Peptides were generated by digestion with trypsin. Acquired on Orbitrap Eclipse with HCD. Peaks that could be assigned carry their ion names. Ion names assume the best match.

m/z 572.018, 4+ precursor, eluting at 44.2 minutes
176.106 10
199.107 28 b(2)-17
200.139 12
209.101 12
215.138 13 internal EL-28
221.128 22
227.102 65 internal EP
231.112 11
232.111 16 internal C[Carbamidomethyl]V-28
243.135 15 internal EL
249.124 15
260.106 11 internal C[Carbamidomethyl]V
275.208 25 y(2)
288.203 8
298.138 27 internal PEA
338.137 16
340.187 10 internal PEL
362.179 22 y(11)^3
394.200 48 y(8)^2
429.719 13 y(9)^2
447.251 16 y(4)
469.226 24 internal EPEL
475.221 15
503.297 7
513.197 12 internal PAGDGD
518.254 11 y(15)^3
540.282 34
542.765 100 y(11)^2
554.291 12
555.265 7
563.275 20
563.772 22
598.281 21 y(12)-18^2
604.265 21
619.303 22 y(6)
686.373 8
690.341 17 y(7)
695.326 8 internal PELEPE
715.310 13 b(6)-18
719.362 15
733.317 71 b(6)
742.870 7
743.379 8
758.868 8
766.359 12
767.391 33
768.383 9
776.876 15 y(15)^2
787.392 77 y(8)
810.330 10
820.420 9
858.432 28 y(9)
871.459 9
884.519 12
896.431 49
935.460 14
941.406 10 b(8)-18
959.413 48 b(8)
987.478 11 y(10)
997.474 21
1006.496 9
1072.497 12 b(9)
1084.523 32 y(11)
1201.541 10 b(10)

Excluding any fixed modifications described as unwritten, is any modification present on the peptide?
Yes, this peptide has carbamidomethylation on C3.

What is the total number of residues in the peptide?
Peptide length = 21 residues.

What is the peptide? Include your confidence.
KSC[Carbamidomethyl]VEEPELEPEAPAGDGDKK (99%)